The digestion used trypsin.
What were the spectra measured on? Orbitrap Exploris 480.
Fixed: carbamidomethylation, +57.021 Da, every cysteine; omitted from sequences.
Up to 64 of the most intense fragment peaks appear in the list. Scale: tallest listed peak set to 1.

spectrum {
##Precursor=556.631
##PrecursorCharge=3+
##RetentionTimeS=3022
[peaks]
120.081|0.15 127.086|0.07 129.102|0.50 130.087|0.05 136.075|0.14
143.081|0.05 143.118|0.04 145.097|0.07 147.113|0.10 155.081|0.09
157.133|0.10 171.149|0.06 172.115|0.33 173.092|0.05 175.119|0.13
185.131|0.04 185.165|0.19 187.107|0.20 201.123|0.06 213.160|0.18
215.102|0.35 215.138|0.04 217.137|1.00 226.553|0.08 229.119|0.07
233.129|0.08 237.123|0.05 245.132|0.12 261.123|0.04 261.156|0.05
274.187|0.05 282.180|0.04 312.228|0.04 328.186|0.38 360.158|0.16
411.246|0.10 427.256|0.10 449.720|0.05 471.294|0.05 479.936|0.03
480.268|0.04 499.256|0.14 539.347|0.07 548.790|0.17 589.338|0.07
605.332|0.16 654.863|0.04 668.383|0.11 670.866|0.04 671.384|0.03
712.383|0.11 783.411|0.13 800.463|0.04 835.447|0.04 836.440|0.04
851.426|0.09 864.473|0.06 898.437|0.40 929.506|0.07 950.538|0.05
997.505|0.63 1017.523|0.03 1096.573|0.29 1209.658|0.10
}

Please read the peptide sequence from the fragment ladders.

Precursor neutral mass is 1666.871 Da (m/z 556.631, charge state 3+).

y-ion series, C-terminus onward, starting at 19.018 (water plus a proton):
y1 175.119: +156.101 = R
y2 274.187: +99.068 = V
y3 411.246: +137.059 = H
y5 668.383: +257.137 = tentatively E + K, or R + T, order unknown
y6 783.411: +115.028 = D
y7 898.437: +115.026 = D
y8 997.505: +99.068 = V
y9 1096.573: +99.068 = V
y10 1209.658: +113.085 = L/I
Subtract the last y ion from the whole peptide (MH+): 458.22 = an open gap

b series, read from the N-terminus, starting from a proton (1.007):
b2 245.132: +244.125 = tentatively F + P, or L/I + M, order unknown
b3 360.158: +115.026 = D
b? 671.384: +311.226 = an open gap

Joining the ladders at b 360.158 and y 1209.658: 99.07 = V

These singly charged ions give only part of the sequence: {244.125}DVLVVDD{257.137}HVR. Leu and Ile weigh the same, so both are written L.

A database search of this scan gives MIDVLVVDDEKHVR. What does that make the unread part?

244.125: MI, 244.125 by calculation
257.137: EK, 257.138 by calculation
Its calculated mass is 1666.871 Da, and the precursor gives 1666.871.

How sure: very high
Ions assigned: y(1) 175.119 | internal VL-CO 185.165 | internal DV-CO 187.107 | internal ID-CO 201.123 | internal VL 213.160 | internal DV 215.102 | a(2) 217.137 | internal ID 229.119 | b(2) 245.132 | y(2) 274.187 | internal VLV 312.228 | internal IDV 328.186 | b(3) 360.158 | y(3) 411.246 | internal DVLV 427.256 | y(7)^2 449.720 | y(8)^2 499.256 | y(9)^2 548.790 | y(10)^2 605.332 | y(11)^2 654.863 | y(5) 668.383 | b(6) 671.384 | y(12)^2 712.383 | y(6) 783.411 | y(7) 898.437 | y(8) 997.505 | y(9) 1096.573 | y(10) 1209.658